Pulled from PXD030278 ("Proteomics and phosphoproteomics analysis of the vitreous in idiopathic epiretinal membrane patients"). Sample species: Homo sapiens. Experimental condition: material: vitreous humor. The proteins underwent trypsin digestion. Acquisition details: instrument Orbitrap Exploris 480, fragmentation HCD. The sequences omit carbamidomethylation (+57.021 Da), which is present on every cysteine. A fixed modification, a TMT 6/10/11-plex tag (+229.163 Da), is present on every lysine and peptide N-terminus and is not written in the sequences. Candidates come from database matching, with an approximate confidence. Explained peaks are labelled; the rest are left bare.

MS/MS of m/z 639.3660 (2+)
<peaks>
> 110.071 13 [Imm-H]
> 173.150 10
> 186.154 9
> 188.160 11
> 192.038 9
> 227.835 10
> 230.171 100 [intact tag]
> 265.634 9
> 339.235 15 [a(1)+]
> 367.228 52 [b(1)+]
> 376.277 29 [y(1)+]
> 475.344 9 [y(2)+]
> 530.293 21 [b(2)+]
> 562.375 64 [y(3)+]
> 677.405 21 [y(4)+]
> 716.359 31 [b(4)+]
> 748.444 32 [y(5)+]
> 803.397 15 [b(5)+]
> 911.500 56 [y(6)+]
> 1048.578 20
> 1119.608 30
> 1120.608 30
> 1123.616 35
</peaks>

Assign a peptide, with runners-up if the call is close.
#1 HYADSVK, probability 0.99

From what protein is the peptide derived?
Probable non-functional immunoglobulin heavy variable 3-35 (IGHV3-35, A0A0C4DH35), residues 78 to 84.